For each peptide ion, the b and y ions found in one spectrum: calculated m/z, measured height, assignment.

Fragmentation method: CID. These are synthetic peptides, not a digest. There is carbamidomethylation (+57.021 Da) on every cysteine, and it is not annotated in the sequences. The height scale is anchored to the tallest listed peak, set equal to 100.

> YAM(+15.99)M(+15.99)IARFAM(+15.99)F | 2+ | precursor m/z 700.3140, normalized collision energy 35
235.108 : 8 <b2>
313.122 : 24 <y2>
382.143 : 3 <b3>
384.159 : 6 <y3>
435.204 : 2 <b7^2>
436.228 : 2 <y7^2>
508.738 : 5 <b8^2>
509.746 : 4 <y8^2>
529.179 : 6 <b4>
531.227 : 11 <y4>
544.257 : 19 <b9^2>
583.264 : 31 <y9^2>
617.775 : 100 <b10^2>
618.782 : 92 <y10^2>
642.263 : 13 <b5>
687.328 : 19 <y5>
713.300 : 7 <b6>
758.365 : 21 <y6>
869.401 : 17 <b7>
871.449 : 7 <y7>
1016.469 : 11 <b8>
1018.485 : 8 <y8>
1087.506 : 36 <b9>
1165.520 : 2 <y9>
1234.542 : 2 <b10>
1236.557 : 2 <y10>

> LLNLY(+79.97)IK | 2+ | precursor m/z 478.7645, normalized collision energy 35
227.175 : 23 <b2>
260.197 : 2 <y2>
341.218 : 9 <b3>
365.680 : 4 <y5^2>
422.222 : 3 <y6^2>
454.302 : 5 <b4>
503.227 : 16 <y3>
616.311 : 14 <y4>
697.332 : 2 <b5>
730.354 : 100 <y5>
810.416 : 2 <b6>
843.438 : 5 <y6>

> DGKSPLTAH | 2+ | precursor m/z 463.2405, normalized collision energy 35
156.077 : 32 <y1>
227.114 : 9 <y2>
243.121 : 14 <b5^2>
269.653 : 2 <y5^2>
299.663 : 2 <b6^2>
301.151 : 14 <b3>
313.169 : 4 <y6^2>
328.162 : 11 <y3>
350.187 : 11 <b7^2>
377.216 : 22 <y7^2>
385.706 : 10 <b8^2>
388.183 : 35 <b4>
405.727 : 100 <y8^2>
441.246 : 29 <y4>
485.235 : 2 <b5>
538.298 : 68 <y5>
598.320 : 8 <b6>
625.330 : 83 <y6>
699.367 : 5 <b7>
753.425 : 8 <y7>
770.404 : 33 <b8>

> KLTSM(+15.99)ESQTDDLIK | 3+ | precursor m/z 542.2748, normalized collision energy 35
242.186 : 9 <b2>
343.234 : 14 <b3>
352.695 : 14 <y6^2>
353.676 : 18 <b6^2>
397.192 : 73 <b7^2>
416.724 : 18 <y7^2>
430.266 : 5 <b4>
460.240 : 9 <y8^2>
461.221 : 59 <b8^2>
488.308 : 9 <y4>
511.745 : 27 <b9^2>
524.761 : 82 <y9^2>
577.301 : 14 <b5>
603.335 : 32 <y5>
641.795 : 9 <y11^2>
683.314 : 36 <b12^2>
692.319 : 9 <y12^2>
704.383 : 100 <y6>
706.344 : 41 <b6>
739.856 : 45 <b13^2>
793.376 : 18 <b7>
832.441 : 41 <y7>
921.435 : 9 <b8>

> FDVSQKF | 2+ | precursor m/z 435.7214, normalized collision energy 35
166.086 : 19 <y1>
263.103 : 67 <b2>
294.181 : 9 <y2>
304.674 : 4 <y5^2>
353.182 : 4 <b6^2>
362.171 : 20 <b3>
422.240 : 16 <y3>
449.203 : 3 <b4>
509.272 : 72 <y4>
577.262 : 10 <b5>
608.340 : 100 <y5>
705.357 : 19 <b6>
723.367 : 15 <y6>

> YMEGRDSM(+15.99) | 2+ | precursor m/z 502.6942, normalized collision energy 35
166.053 : 2 <y1>
253.085 : 3 <y2>
295.111 : 28 <b2>
355.642 : 1 <y6^2>
421.163 : 9 <y7^2>
424.154 : 11 <b3>
481.175 : 3 <b4>
524.213 : 1 <y4>
581.235 : 27 <y5>
637.276 : 2 <b5>
710.277 : 100 <y6>
752.303 : 4 <b6>
839.335 : 6 <b7>
841.318 : 6 <y7>

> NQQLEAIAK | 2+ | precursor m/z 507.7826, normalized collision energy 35
147.113 : 2 <y1>
201.639 : 1 <y4^2>
218.150 : 17 <y2>
243.109 : 36 <b2>
331.234 : 7 <y3>
371.167 : 15 <b3>
386.732 : 3 <y7^2>
402.271 : 19 <y4>
450.761 : 19 <y8^2>
484.251 : 15 <b4>
531.314 : 26 <y5>
613.294 : 8 <b5>
644.398 : 45 <y6>
684.331 : 5 <b6>
772.456 : 100 <y7>
797.415 : 15 <b7>
868.452 : 8 <b8>

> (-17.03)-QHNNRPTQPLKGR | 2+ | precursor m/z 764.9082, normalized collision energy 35
232.140 : 3 <y2>
249.098 : 5 <b2>
360.235 : 4 <y3>
363.141 : 5 <b3>
448.769 : 4 <y8^2>
473.319 : 2 <y4>
477.184 : 6 <b4>
480.226 : 11 <b8^2>
526.820 : 5 <y9^2>
528.752 : 8 <b9^2>
570.372 : 38 <y5>
583.841 : 12 <y10^2>
585.294 : 3 <b10^2>
633.285 : 39 <b5>
640.863 : 13 <y11^2>
649.342 : 3 <b11^2>
677.852 : 10 <b12^2>
698.431 : 15 <y6>
730.338 : 4 <b6>
831.386 : 4 <b7>
896.531 : 100 <y8>
959.444 : 40 <b8>
1052.632 : 2 <y9>
1169.581 : 20 <b10>
1297.676 : 5 <b11>
1354.698 : 14 <b12>

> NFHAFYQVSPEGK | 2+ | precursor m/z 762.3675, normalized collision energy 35
399.178 : 10 <b3>
430.230 : 19 <y4>
470.215 : 10 <b4>
517.262 : 23 <y5>
616.330 : 8 <y6>
617.283 : 12 <b5>
631.812 : 100 <y11^2>
705.346 : 4 <y12^2>
744.389 : 24 <y7>
780.346 : 6 <b6>
907.452 : 21 <y8>
908.405 : 15 <b7>
1007.473 : 17 <b8>
1054.520 : 37 <y9>
1094.505 : 17 <b9>
1125.557 : 34 <y10>
1262.616 : 7 <y11>
1320.601 : 5 <b11>
1377.622 : 1 <b12>

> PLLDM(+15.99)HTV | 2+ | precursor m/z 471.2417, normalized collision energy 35
211.144 : 35 <b2>
219.134 : 9 <y2>
324.228 : 9 <b3>
356.193 : 4 <y3>
362.178 : 11 <b6^2>
412.702 : 100 <b7^2>
422.715 : 15 <y7^2>
439.255 : 91 <b4>
503.228 : 26 <y4>
586.291 : 4 <b5>
618.255 : 15 <y5>
723.349 : 15 <b6>
731.339 : 59 <y6>
824.397 : 7 <b7>
844.423 : 9 <y7>

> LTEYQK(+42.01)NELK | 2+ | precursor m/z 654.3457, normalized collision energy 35
215.139 : 11 <b2>
260.197 : 19 <y2>
344.182 : 11 <b3>
389.239 : 9 <y3>
401.227 : 4 <y6^2>
403.208 : 8 <b6^2>
460.230 : 3 <b7^2>
482.759 : 11 <y7^2>
503.282 : 54 <y4>
507.245 : 14 <b4>
524.751 : 4 <b8^2>
547.280 : 34 <y8^2>
581.293 : 3 <b9^2>
597.804 : 41 <y9^2>
635.304 : 16 <b5>
673.388 : 70 <y5>
801.446 : 71 <y6>
805.409 : 19 <b6>
919.452 : 8 <b7>
964.510 : 100 <y7>
1048.495 : 16 <b8>
1093.552 : 79 <y8>
1161.579 : 21 <b9>
1194.600 : 5 <y9>